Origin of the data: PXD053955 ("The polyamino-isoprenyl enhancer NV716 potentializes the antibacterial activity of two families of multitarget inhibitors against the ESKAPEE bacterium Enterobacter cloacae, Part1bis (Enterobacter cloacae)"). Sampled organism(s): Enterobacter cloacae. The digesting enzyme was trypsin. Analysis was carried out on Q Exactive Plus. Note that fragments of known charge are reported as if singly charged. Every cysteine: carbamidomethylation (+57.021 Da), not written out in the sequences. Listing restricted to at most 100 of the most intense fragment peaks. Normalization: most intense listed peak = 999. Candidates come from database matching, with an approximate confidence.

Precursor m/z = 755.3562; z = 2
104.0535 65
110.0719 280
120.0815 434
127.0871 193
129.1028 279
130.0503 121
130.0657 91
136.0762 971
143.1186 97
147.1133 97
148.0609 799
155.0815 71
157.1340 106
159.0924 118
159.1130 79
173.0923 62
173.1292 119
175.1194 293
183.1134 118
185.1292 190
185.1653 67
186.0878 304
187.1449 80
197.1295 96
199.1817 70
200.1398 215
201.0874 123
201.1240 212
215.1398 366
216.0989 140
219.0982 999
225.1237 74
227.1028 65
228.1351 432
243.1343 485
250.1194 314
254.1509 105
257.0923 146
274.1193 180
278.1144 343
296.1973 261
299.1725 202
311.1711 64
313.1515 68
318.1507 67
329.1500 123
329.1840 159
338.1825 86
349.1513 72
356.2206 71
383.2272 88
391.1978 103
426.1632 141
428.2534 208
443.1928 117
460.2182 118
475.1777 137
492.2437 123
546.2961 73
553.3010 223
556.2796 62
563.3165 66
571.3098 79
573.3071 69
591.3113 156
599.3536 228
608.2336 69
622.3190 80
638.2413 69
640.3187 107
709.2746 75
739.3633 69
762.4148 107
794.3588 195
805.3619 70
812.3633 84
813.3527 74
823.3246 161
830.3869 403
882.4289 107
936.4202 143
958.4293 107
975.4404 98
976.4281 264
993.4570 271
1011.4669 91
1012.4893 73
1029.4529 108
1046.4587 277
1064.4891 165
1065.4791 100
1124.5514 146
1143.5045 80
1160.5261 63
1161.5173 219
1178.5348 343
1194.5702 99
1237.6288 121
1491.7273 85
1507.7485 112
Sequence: ELINTSGDYANIAE, 50% / EIINTSGDYANIAE, 50%
These differ only by I and L, which have the same mass.
Assigned peaks, taking the likeliest candidate: [(130.0503, "y1-H2O"), (136.0762, "Y immonium"), (148.0609, "y1"), (201.0874, "y2-H2O"), (215.1398, "a2"), (219.0982, "y2"), (225.1237, "b2-H2O"), (243.1343, "b2"), (299.1725, "internal-ANI"), (311.1711, "internal-INT-H2O"), (329.1840, "internal-INT"), (349.1513, "internal-YAN"), (356.2206, "b3"), (553.3010, "b5-H2O"), (571.3098, "b5"), (830.3869, "b8"), (975.4404, "b9-H2O"), (976.4281, "b9-NH3"), (993.4570, "b9"), (1064.4891, "b10"), (1160.5261, "b11-H2O"), (1161.5173, "b11-NH3"), (1178.5348, "b11")]